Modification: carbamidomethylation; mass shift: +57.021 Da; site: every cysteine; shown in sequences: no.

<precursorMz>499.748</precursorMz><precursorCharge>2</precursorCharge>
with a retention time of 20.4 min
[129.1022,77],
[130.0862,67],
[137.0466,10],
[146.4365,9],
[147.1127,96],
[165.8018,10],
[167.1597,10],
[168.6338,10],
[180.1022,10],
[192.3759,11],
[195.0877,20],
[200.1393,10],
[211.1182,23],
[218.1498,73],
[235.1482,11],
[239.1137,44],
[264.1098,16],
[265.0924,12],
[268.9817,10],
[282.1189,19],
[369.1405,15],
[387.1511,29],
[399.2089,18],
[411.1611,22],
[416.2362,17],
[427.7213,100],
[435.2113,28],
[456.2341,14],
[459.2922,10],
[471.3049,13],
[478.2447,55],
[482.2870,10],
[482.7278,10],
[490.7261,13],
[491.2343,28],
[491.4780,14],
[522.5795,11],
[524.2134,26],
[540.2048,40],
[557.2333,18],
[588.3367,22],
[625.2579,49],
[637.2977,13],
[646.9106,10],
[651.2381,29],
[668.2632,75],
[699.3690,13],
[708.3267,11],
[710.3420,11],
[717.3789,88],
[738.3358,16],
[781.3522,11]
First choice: (carb)-THEEQIAK [good]
Elemental formula: C41H67N13O16
Theoretical neutral mass: 997.4829 Da
Intensity explained: 62%
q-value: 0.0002
Organism: Trichoplusia ni
Observed mass: 997.481 Da
Marked peaks: [(129.10, "y1-H2O"), (130.09, "y1-NH3"), (147.11, "y1"), (200.14, "y2-H2O"), (218.15, "y2"), (264.11, "b2-H2O"), (282.12, "b2"), (369.14, "internal EEQ-H2O"), (387.15, "internal EEQ"), (411.16, "b3"), (427.72, "y7(2+)"), (459.29, "y4"), (491.23, "p-NH3(2+)"), (524.21, "internal HEEQ"), (540.20, "b4"), (588.34, "y5"), (651.24, "b5-NH3"), (668.26, "b5"), (699.37, "y6-H2O"), (717.38, "y6"), (781.35, "b6")]

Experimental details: This sample is of Trichoplusia ni origin. Protein cleavage by trypsin. Measured on Orbitrap Exploris 480 (HCD).